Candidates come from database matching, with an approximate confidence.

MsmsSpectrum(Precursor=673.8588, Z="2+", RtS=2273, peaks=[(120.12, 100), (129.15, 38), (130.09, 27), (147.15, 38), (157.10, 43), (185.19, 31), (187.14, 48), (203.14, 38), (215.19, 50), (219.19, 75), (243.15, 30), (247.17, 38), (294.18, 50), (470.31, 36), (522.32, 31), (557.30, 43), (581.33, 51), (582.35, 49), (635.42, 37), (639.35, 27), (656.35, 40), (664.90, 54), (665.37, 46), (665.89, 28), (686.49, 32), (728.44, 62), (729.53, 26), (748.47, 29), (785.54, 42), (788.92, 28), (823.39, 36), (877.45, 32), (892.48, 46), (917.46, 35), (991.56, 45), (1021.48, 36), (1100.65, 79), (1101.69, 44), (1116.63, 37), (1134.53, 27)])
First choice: QNLNELLNNFK
Assignment confidence: 99%
Molecular formula: C59H95N17O19; Mass error: +3.0 ppm; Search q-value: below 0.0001; Precursor neutral mass: 1345.703 Da
Peak assignments:
| m/z | ion |
|---|---|
| 147.15 | y1 |
| 294.18 | y2 |
| 522.32 | y4 |
| 635.42 | y5 |
| 748.47 | y6 |
| 877.45 | y7 |
| 991.56 | y8 |
| 243.15 | b2 |
| 470.31 | b4 |
| 129.15 | y1-H2O |
| 581.33 | b5-H2O |
| 215.19 | a2 |
| 664.90 | parent-H2O 2+ |
| 120.12 | imm(F) |

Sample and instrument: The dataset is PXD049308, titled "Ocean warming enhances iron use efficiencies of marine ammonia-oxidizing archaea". Biological source: Nitrosopumilus maritimus SCM1. The digest was prepared with trypsin. Measurements were performed with Orbitrap Fusion as the instrument. Expect fragment mass errors of up to 0.5 m/z.